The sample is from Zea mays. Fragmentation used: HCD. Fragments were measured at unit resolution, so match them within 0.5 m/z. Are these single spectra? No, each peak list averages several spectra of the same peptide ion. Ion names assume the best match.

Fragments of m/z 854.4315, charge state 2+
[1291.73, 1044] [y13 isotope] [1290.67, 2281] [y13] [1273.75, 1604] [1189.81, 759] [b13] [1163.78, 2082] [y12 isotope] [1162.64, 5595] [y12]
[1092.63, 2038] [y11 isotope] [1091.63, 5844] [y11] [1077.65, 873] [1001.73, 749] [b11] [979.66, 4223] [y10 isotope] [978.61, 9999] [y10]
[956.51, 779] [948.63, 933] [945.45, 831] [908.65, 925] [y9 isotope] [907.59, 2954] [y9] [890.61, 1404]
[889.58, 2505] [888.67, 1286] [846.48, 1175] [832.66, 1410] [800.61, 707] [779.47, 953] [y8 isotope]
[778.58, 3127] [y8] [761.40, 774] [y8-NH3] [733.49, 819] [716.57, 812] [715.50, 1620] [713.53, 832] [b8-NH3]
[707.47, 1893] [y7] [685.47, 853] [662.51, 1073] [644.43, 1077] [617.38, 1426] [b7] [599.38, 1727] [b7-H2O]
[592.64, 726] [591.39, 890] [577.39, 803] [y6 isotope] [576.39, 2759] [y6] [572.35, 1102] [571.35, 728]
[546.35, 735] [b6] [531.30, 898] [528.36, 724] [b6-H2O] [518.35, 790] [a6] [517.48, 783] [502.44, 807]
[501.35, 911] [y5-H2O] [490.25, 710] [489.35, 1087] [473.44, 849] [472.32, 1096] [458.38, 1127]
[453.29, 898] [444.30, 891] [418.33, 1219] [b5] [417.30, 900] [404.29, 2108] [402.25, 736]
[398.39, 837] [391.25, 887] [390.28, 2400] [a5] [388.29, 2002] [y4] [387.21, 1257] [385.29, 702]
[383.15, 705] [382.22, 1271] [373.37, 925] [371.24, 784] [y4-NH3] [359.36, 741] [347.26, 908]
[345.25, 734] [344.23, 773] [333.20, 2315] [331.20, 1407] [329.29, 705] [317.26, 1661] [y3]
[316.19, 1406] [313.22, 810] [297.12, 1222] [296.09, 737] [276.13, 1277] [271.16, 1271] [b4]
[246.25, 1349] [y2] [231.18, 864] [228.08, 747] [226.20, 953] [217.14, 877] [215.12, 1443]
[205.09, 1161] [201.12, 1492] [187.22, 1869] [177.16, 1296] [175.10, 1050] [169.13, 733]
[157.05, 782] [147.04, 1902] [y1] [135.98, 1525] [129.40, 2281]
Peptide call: GGVGFQAIAEAMGMAAVK
Estimated probability: 99%
Intensity explained: 48% | Bond coverage: 14 of 17